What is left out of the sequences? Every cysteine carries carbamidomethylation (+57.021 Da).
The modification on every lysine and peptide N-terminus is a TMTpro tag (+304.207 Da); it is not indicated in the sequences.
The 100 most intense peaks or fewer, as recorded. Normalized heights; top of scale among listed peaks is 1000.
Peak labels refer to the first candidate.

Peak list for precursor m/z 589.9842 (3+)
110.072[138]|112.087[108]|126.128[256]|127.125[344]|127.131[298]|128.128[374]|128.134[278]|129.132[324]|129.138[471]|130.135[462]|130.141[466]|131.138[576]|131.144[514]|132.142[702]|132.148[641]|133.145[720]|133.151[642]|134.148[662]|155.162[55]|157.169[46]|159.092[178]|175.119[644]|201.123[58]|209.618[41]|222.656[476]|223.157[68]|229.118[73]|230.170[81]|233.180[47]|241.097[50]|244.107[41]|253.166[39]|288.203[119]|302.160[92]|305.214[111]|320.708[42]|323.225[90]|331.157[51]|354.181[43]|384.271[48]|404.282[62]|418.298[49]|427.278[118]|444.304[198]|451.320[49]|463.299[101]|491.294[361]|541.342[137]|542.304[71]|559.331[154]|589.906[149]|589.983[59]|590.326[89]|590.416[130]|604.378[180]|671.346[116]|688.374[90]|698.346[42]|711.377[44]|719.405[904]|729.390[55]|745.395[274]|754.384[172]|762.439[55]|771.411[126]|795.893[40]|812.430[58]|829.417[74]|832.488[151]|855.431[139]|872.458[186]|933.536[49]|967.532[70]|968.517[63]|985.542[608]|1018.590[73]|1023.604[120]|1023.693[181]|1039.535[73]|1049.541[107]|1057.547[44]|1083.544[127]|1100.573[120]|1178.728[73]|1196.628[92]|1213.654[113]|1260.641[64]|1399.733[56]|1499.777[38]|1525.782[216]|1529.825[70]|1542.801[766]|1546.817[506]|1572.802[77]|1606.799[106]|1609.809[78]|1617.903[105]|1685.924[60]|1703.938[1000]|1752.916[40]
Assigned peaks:
y1: 175.119
y3: 444.304
y3^2: 222.656
y4: 559.331
y5: 688.374
y8: 1049.541
b1: 491.294
b2: 604.378
b3: 719.405
b4: 832.488
b5: 933.536
y3-17: 427.278
y4-17: 542.304
y5-17: 671.346
y6-64: 771.411
y7-64: 872.458
y8-64: 985.542
y9-64: 1100.573
y10-64: 1213.654
b8-64: 1260.641
b10-64: 1529.825
a1: 463.299
p^3: 589.983
immonium R-17: 112.087
immonium W: 159.092
whole tag: 305.214
reporter ion: 126.128
reporter ion: 127.125
reporter ion: 127.131
reporter ion: 128.128
reporter ion: 128.134
reporter ion: 129.132
reporter ion: 129.138
reporter ion: 130.135
reporter ion: 130.141
reporter ion: 131.138
reporter ion: 131.144
reporter ion: 132.142
reporter ion: 132.148
reporter ion: 133.145
reporter ion: 133.151
reporter ion: 134.148
y3^2 M+1: 223.157
What it could be:
#1 WIDLTM[+15.9949]EDIRR - very high
Mods: oxidation on M6
Calculated mass: 1766.9310 Da
Explained intensity: 66%
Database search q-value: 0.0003
Protein: Phosphatidylinositol transfer protein beta isoform (LOC103050265, A0A9F3QVG6)
Position in protein: 162-172

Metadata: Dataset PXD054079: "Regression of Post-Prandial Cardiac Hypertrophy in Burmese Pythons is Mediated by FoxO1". The sample analysed here came from Python bivittatus. Ventricle lysed in SDS buffer, reduced/alkylated, SP3 digestion with Lys-C/trypsin, TMTpro 16-plex labelling, high-pH reversed-phase fractionation into 12 fractions, nano C18 LC on Q Exactive HF-X, HCD MS2 data-dependent top-15. Sample details: material: heart ventricle tissue; mixed: pooled feeding timepoints (TMT multiplex). The peptides result from digestion with trypsin. Spectra from Q Exactive HF-X. Note that fragments of known charge are reported as if singly charged.